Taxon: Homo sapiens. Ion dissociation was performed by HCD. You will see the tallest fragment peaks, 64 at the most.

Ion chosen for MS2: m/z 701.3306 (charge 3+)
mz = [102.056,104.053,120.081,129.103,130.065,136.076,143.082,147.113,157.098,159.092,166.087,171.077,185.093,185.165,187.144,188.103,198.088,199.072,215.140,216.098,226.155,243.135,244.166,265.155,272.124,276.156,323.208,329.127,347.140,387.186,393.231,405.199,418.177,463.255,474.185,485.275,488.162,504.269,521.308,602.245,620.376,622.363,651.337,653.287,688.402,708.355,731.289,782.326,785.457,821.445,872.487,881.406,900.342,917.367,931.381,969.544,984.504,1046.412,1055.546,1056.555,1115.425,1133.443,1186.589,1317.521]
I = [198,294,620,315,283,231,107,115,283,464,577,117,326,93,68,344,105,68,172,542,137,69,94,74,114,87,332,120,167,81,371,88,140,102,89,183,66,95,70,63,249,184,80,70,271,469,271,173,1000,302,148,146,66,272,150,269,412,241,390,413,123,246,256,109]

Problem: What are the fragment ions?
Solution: y1 +F (166.09), y2 +V (265.16), y4 +PT (463.26), y6 +PK (688.40), y7 +P (785.46), y7++ (393.23), y8 +S (872.49), y9 +P (969.54), y9++ (485.28), b4 (474.19), b5 +Q (602.25), b6 +E (731.29), b7 +W (917.37), b8 +E (1046.41), b9 +S (1133.44), b11 +PS (1317.52), b3-H2O++ (171.08), b7-NH3 (900.34), b9-H2O (1115.43), internal-SP-CO (157.10), internal-SP (185.09), internal-PK (226.16), internal-SPS (272.12), internal-PPK (323.21), internal-DDQE (488.16), internal-PPKPT (521.31), internal-PPKPTV (620.38), imm. E (102.06), imm. F (120.08), imm. W (159.09)

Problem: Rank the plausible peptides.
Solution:
- DKDDQEWESPSPPKPTVF (prob. 0.99)

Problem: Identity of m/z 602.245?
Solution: What appears at m/z 602.245 is b5, namely the first 5 residues (DKDDQ), charge 1+.